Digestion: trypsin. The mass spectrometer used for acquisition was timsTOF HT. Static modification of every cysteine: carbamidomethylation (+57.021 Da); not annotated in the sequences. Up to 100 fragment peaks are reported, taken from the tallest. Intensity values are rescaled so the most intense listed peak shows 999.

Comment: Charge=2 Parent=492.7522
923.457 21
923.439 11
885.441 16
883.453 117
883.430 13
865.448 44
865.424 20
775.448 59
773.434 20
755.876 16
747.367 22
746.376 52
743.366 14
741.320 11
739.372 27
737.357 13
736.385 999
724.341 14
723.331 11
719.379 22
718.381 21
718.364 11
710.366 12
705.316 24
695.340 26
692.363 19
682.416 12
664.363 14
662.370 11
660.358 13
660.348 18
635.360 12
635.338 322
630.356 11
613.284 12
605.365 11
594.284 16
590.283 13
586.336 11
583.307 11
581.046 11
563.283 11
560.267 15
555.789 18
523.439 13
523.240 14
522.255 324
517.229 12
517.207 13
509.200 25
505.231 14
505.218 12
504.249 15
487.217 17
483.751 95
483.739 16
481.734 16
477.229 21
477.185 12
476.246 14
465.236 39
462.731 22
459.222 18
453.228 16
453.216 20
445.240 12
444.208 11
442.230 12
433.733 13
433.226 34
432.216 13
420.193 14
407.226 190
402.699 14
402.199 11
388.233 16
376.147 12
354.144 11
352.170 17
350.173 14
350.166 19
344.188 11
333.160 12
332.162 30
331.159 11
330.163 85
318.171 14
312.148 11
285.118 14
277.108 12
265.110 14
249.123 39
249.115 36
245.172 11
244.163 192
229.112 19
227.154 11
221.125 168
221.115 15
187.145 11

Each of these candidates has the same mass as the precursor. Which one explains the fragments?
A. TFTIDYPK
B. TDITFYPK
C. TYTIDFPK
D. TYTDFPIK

Final answer: A, TFTIDYPK. Tally of matched b and y ions: 10 for A, 5 for B, 4 for C and 2 for D.

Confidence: 99%
Ion assignments:
a2: 221.13
y2: 244.16
b2: 249.12
y5^2+: 318.17
int TID: 330.16
b3-H2O: 332.16
b3: 350.17
int DYP: 376.15
y3: 407.23
y7-H2O^2+: 433.23
y7^2+: 442.23
b4-H2O: 445.24
int FTID: 477.23
parent-H2O^2+: 483.75
y4-H2O: 504.25
y4-NH3: 505.23
y4: 522.26
b5-H2O: 560.27
y5: 635.34
y6-H2O: 718.38
b6-H2O: 723.33
y6: 736.39
y7-H2O: 865.45
y7: 883.45